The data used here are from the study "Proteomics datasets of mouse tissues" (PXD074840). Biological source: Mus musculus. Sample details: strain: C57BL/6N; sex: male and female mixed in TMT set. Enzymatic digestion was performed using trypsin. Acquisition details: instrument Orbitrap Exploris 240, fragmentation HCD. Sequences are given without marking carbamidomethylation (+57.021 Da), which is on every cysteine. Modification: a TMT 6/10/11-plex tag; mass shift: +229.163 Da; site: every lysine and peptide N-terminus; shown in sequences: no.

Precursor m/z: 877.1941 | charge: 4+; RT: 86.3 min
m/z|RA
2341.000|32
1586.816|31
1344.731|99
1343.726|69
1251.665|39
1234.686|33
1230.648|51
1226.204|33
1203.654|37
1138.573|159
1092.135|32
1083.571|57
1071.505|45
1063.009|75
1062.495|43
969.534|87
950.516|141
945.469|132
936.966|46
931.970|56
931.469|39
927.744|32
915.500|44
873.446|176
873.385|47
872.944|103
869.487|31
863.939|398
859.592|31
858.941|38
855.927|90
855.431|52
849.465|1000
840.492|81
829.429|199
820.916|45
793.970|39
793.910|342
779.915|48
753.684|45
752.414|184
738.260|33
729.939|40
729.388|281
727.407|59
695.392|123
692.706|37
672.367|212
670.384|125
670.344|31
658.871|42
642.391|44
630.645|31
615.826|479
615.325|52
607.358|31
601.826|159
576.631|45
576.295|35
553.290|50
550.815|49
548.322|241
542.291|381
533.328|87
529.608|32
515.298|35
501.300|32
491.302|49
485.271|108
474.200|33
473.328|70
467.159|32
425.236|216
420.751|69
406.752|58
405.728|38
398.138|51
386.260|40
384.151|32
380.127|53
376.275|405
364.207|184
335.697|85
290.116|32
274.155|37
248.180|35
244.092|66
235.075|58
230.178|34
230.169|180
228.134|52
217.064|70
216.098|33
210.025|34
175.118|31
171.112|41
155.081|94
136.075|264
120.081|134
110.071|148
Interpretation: GVFHGIENFINEASYM(ox)SILGMTPGFGDK (confidence 99%)
Chemical formula: C153[13C]8H243N35[15N]2O46S2
Calculated monoisotopic mass: 3504.7463 Da
Error: +0.3 ppm
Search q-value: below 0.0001
Measured neutral mass: 3504.747 Da
Order not shown by the fragments: G1-V2, Y15-S17, G20-M21
Annotated peaks:
  110.071 imm(H)
  120.081 imm(F)
  136.075 imm(Y)
  155.081 int. PG
  171.112 int. GI
  216.098 int. EN-CO
  217.064 int. M(ox)S-H2O
  228.134 int. IN
  230.169 intact tag
  235.075 int. M(ox)S
  244.092 int. EN
  290.116 int. GMT
  335.697 b4²⁺
  364.207 b5²⁺
  376.275 y1
  380.127 int. SYM(ox)-H2O
  386.260 b2
  398.138 int. SYM(ox)
  420.751 b6²⁺
  425.236 y6²⁺
  474.200 int. PGFGD
  485.271 b7²⁺
  491.302 y2
  533.328 b3
  542.291 b8²⁺
  548.322 y3
  615.826 b9²⁺
  642.391 a4
  670.384 b4
  672.367 b10²⁺
  695.392 y4
  727.407 b5
  729.388 b11²⁺
  752.414 y5
  793.910 b12²⁺
  820.916 b13-NH3²⁺
  829.429 b13²⁺
  840.492 b6
  849.465 y6
  863.939 b14-H2O²⁺
  872.944 b14²⁺
  873.446 b14²⁺ iso1
  945.469 b15-H2O²⁺
  950.516 y7
  969.534 b7
  1071.505 b17²⁺
  1083.571 b8
  1138.573 y9
  1230.648 b9
  1251.665 y10
  1343.726 b10
  1344.731 b10 iso1
  1586.816 b12